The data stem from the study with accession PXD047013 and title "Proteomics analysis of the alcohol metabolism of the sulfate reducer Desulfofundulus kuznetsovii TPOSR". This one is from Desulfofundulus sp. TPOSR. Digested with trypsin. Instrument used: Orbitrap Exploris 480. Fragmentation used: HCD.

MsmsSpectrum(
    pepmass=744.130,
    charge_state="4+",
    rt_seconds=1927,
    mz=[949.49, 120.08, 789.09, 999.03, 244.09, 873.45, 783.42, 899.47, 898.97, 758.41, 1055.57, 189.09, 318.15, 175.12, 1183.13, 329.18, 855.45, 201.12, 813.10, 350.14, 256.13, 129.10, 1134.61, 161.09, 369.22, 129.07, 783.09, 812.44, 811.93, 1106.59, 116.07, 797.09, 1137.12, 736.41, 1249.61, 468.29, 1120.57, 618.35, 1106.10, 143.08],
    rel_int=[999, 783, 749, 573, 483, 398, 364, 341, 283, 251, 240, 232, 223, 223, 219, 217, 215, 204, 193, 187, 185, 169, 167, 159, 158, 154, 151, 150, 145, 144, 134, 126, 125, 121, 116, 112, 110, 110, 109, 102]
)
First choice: STFSDAPGTLVTSSGEVYKGTIDITRDR
Confidence: probable
Molecular formula: C127H205N35O47; Monoisotopic mass: 2972.4727 Da; Intensity explained: 68%; Bond coverage: 12 of 27; Protein match: Aspartokinase (SAMN02745219_00325, A0A1M6B6H7); Residues: 235-262; Order not fixed by the main ion series: S1-T2, F3-A6, E16-D27
Matched peaks:
* 120.08 = imm. F
* 161.09 = a2
* 175.12 = y1
* 189.09 = b2
* 201.12 = internal-VT
* 256.13 = internal-PGT
* 318.15 = b3-18
* 350.14 = internal-FSD
* 369.22 = internal-PGTL
* 468.29 = internal-PGTLV
* 783.42 = y13(2+)
* 789.09 = y22(3+)
* 811.93 = y14(2+)
* 855.45 = y15(2+)
* 898.97 = y16(2+)
* 899.47 = y16(2+)+i
* 949.49 = y17(2+)
* 999.03 = y18(2+)
* 1055.57 = y19(2+)
* 1106.10 = y20(2+)
* 1134.61 = y21(2+)
* 1183.13 = y22(2+)